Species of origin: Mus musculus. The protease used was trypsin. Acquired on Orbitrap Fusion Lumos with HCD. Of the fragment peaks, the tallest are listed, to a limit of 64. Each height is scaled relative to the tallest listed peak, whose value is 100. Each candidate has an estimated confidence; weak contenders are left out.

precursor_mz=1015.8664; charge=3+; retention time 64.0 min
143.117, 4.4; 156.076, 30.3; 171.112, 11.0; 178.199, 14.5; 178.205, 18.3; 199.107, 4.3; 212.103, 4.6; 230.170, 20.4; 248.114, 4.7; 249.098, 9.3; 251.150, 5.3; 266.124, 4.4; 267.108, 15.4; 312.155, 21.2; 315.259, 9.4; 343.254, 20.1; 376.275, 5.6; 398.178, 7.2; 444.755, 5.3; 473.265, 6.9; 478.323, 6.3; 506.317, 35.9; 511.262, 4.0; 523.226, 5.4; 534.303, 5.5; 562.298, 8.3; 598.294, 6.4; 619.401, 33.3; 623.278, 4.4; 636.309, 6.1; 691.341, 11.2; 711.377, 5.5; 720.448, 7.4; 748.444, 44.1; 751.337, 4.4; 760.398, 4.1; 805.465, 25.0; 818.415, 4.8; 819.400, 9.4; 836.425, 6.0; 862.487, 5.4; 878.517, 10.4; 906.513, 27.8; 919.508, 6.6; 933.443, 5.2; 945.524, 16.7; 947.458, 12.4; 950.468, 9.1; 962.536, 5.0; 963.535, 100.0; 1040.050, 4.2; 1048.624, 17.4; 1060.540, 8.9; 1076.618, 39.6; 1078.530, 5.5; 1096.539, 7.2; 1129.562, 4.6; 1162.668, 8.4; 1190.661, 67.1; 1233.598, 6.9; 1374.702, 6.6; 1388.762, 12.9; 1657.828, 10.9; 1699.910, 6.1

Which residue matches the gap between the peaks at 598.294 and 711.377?
It works out to 113.083, which fits leucine or isoleucine (L/I) (residue mass 113.084).

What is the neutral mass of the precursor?
Neutral mass: 3044.577 Da; formula: (m/z − 1.00728) × 3.

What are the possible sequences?
[TMT6plex]-LYLEGTGINPTPVDLHEQQLSLNQH
Est. probability: 0.99

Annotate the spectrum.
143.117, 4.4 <internal-GI-CO>; 156.076, 30.3 <y1>; 171.112, 11.0 <internal-GI>; 178.199, 14.5 <unassigned>; 178.205, 18.3 <unassigned>; 199.107, 4.3 <internal-PT>; 212.103, 4.6 <internal-NP>; 230.170, 20.4 <cleaved tag>; 248.114, 4.7 <unassigned>; 249.098, 9.3 <unassigned>; 251.150, 5.3 <internal-LH>; 266.124, 4.4 <y2-H2O>; 267.108, 15.4 <y2-NH3>; 312.155, 21.2 <internal-PVD>; 315.259, 9.4 <a1>; 343.254, 20.1 <b1>; 376.275, 5.6 <unassigned>; 398.178, 7.2 <y3>; 444.755, 5.3 <unassigned>; 473.265, 6.9 <unassigned>; 478.323, 6.3 <a2>; 506.317, 35.9 <b2>; 511.262, 4.0 <y4>; 523.226, 5.4 <internal-HEQQ>; 534.303, 5.5 <unassigned>; 562.298, 8.3 <internal-PVDLH>; 598.294, 6.4 <y5>; 619.401, 33.3 <b3>; 623.278, 4.4 <unassigned>; 636.309, 6.1 <unassigned>; 691.341, 11.2 <internal-PVDLHE>; 711.377, 5.5 <y6>; 720.448, 7.4 <a4>; 748.444, 44.1 <b4>; 751.337, 4.4 <unassigned>; 760.398, 4.1 <unassigned>; 805.465, 25.0 <b5>; 818.415, 4.8 <unassigned>; 819.400, 9.4 <unassigned>; 836.425, 6.0 <unassigned>; 862.487, 5.4 <unassigned>; 878.517, 10.4 <a6>; 906.513, 27.8 <b6>; 919.508, 6.6 <unassigned>; 933.443, 5.2 <unassigned>; 945.524, 16.7 <b7-H2O>; 947.458, 12.4 <unassigned>; 950.468, 9.1 <y8-NH3>; 962.536, 5.0 <unassigned>; 963.535, 100.0 <b7>; 1040.050, 4.2 <b17(2+)>; 1048.624, 17.4 <a8>; 1060.540, 8.9 <unassigned>; 1076.618, 39.6 <b8>; 1078.530, 5.5 <y9-H2O>; 1096.539, 7.2 <y9>; 1129.562, 4.6 <unassigned>; 1162.668, 8.4 <a9>; 1190.661, 67.1 <b9>; 1233.598, 6.9 <y10>; 1374.702, 6.6 <unassigned>; 1388.762, 12.9 <b11>; 1657.828, 10.9 <y14>; 1699.910, 6.1 <b14>